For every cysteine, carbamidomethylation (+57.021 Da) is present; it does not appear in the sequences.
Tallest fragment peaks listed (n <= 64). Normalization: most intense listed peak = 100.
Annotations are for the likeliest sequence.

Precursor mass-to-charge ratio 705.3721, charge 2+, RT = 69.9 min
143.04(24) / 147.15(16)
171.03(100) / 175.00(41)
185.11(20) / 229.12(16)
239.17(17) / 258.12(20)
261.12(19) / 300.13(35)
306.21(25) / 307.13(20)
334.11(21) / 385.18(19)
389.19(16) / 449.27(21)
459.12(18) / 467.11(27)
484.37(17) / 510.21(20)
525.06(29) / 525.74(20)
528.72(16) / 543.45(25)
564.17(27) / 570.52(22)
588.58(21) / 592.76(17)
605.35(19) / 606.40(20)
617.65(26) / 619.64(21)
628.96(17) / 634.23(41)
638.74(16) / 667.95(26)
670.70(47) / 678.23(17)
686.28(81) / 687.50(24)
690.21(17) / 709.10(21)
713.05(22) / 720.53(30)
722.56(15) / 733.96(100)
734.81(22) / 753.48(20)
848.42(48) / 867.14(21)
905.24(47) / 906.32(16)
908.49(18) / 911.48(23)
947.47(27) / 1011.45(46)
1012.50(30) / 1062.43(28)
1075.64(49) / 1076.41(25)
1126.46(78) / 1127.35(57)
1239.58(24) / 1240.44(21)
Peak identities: y1 +K 147.15 | y5 634.23 | y7 +DV 848.42 | y8 +Y 1011.45 | y9 +D 1126.46 | y10 +L 1239.58 | b2 +VA 171.03 | y2-NH3 258.12 | b8-H2O 905.24 | a2 143.04 | b8-H2O iso1 906.32 | y8 iso1 1012.50 | y9 iso1 1127.35 | y10 iso1 1240.44
Top hit: VALDYDVM(ox)LVQK (confident)
Chemical formula: C63H104N14O20S
Cleavages seen: 6 of 11
From protein: Translation initiation factor IF-2 (infB, D6GRX2)
Organism: Filifactor alocis
Measured neutral mass: 1408.730 Da

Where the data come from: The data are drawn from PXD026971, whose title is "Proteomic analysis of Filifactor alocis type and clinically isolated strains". Sample from Filifactor alocis. Proteins were digested with trypsin. Acquisition: HCD on Orbitrap Fusion. The fragment scans are low resolution (about ±0.5 m/z).